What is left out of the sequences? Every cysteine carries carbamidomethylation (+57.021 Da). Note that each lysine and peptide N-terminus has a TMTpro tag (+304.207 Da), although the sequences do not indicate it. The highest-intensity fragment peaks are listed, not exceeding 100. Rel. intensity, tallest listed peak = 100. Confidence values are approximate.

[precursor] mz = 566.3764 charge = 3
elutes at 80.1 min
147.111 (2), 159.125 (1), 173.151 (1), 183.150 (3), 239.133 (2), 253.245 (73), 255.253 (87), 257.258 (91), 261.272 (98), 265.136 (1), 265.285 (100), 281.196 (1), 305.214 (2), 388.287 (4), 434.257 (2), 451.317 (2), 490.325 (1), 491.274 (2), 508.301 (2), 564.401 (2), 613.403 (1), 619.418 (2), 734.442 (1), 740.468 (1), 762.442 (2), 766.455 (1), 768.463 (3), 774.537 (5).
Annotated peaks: 305.214: whole tag, 434.257: b1, 451.317: y1, 491.274: b2, 564.401: y2, 774.537: y4
Proposed sequence: EGKPLLK
ID confidence: highly likely, 90%
Formula: C60[13C]21H140N12[15N]6O19
Error: +0.3 ppm

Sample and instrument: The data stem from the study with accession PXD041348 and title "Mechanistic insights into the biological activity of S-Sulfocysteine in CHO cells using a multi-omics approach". The sample was prepared from Cricetulus griseus. The sample: run type: fraction series; strain: CHO-K1 GS; material: cells; extract: tryptic peptides, high pH reversed-phase fraction; fraction: fraction 4. Digestion of the proteins employed trypsin. Acquisition instrument: timsTOF Pro.